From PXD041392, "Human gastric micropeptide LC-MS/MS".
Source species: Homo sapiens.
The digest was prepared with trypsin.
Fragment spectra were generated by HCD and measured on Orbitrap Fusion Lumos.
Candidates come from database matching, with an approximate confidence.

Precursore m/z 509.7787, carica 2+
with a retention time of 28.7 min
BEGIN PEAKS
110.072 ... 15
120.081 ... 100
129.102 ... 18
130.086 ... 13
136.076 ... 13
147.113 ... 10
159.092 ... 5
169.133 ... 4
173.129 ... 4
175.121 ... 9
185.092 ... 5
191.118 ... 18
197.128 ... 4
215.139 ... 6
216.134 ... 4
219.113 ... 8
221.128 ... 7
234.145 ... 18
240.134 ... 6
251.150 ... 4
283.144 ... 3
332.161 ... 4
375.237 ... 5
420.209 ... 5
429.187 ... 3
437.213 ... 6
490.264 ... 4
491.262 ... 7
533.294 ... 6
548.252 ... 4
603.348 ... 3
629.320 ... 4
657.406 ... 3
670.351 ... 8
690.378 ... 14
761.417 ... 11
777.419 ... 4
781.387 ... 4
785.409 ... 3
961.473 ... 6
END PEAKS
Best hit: GSLASLDSLR [90%]
Calculated mass: 1017.5455 Da; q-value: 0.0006; From protein: Catenin delta-1 (CTNND1, O60716); Protein positions: 345-354; Protein's organism: Homo sapiens; Neutral mass: 1017.543 Da
Fragment matches: [(175.121, "y_1"), (375.237, "y_3"), (490.264, "y_4"), (603.348, "y_5"), (690.378, "y_6"), (761.417, "y_7"), (240.134, "b_3-H2O")]
Likely co-fragmented peptide: FATTFYQHLADSK (3+), giving y_1 147.113, b_2 219.113, y_2 234.145, y_4 420.209, y_5 533.294, y_6 670.351, y_8 961.473